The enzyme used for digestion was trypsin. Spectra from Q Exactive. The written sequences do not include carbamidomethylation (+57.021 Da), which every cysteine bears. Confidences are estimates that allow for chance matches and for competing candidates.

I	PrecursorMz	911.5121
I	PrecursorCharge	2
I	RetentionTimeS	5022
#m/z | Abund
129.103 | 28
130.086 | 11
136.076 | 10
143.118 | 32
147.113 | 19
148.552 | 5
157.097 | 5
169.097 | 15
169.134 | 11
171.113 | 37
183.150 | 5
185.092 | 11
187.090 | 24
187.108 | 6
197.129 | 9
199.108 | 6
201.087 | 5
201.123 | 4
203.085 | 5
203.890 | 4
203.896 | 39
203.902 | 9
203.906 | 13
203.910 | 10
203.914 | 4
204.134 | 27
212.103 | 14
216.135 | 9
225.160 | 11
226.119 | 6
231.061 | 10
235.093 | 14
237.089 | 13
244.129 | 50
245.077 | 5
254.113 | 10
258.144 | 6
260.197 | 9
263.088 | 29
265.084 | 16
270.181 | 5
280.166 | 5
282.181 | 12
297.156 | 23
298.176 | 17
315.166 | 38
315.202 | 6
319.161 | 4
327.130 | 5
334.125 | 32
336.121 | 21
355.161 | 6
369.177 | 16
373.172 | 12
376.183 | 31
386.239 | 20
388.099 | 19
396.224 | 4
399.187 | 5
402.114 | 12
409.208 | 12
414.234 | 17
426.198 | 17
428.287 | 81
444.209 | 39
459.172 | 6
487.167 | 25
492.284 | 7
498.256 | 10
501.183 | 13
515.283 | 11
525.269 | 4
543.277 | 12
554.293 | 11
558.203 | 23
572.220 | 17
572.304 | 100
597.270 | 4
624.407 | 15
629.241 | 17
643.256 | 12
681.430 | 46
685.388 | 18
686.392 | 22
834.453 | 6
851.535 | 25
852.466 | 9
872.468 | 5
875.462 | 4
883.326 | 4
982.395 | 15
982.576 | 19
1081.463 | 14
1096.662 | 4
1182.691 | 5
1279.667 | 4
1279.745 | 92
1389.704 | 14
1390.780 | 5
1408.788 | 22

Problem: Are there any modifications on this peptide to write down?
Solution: No, there is none to report.

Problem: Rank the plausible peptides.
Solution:
- AVSGVEPSIMGIGPVPAIK	99%

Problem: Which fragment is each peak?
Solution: 1279.745 -> y13; 428.287 -> y4; 244.129 -> internal VSG; 681.430 -> y7; 315.166 -> b4; 171.113 -> b2; 143.118 -> a2; 129.103 -> y1-18; 851.535 -> y9; 297.156 -> b4-18; 1408.788 -> y14; 386.239 -> a5; 982.576 -> y10; 147.113 -> y1; 298.176 -> internal PSI; 414.234 -> b5; 624.407 -> y6; 373.172 -> internal SGVE; 543.277 -> b6; 282.181 -> internal PAI; 130.086 -> y1-17; 515.283 -> a6; 260.197 -> y2; 258.144 -> b3; 226.119 -> internal VSG-18; 280.166 -> internal PSI-18; 1182.691 -> y12; 1390.780 -> y14-18; 525.269 -> b6-18; 396.224 -> b5-18

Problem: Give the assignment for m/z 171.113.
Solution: mz=171.113; ion=b2; description=the first 2 residues (AV), charge 1+